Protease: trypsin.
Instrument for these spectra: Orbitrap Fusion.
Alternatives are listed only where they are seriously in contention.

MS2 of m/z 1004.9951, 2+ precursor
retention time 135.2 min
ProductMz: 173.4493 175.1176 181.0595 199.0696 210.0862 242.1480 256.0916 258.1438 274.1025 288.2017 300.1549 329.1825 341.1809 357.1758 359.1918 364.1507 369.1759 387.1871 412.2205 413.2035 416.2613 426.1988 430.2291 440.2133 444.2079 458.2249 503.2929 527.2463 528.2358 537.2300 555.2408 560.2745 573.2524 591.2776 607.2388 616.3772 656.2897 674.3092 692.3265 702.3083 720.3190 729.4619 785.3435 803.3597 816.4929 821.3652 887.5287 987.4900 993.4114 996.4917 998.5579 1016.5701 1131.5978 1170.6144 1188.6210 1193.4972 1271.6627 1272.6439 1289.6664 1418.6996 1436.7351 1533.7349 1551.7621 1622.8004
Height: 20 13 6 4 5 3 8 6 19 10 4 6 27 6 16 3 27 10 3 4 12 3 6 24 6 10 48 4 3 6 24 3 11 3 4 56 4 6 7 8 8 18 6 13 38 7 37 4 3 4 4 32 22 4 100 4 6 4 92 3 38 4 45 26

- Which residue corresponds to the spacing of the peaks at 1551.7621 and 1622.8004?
  The spacing comes out at 71.0383. That corresponds to alanine (A), residue mass 71.0371.

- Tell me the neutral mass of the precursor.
  It comes to 2007.976 Da, via (m/z − 1.00728) × 2.

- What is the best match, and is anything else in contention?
  ESGLADFTGDEASILSQIR
Confidence: 99%

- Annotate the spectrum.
  175.1176 is y1, 199.0696 is b2-H2O, 242.1480 is int QI, 256.0916 is b3-H2O, 258.1438 is int SGL, 274.1025 is b3, 288.2017 is y2, 300.1549 is int LAD, 329.1825 is int LSQ, 357.1758 is int GLAD, 359.1918 is a4, 364.1507 is int DFT, 369.1759 is b4-H2O, 387.1871 is b4, 416.2613 is y3, 430.2291 is a5, 440.2133 is b5-H2O, 458.2249 is b5, 503.2929 is y4, 555.2408 is b6-H2O, 573.2524 is b6, 616.3772 is y5, 692.3265 is a7, 702.3083 is b7-H2O, 720.3190 is b7, 729.4619 is y6, 803.3597 is b8-H2O, 816.4929 is y7, 821.3652 is b8, 887.5287 is y8, 993.4114 is b10, 998.5579 is y9-H2O, 1016.5701 is y9, 1131.5978 is y10, 1170.6144 is y11-H2O, 1188.6210 is y11, 1193.4972 is b12, 1271.6627 is y12-H2O, 1272.6439 is y12-NH3, 1289.6664 is y12, 1436.7351 is y13, 1551.7621 is y14, 1622.8004 is y15

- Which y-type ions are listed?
  y1, y2, y3, y4, y5, y6, y7, y8, y9, y10, y11, y12, y13, y14 and y15.

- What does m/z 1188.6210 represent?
  The ion at m/z 1188.6210 is y11, corresponding to the last 11 residues (GDEASILSQIR), charge 1+.

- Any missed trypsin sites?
  None.

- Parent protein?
  Carboxyl transferase domain-containing protein (WMQ36_28285, A0ABV1DGA9, Enterocloster hominis), residues 191 to 209.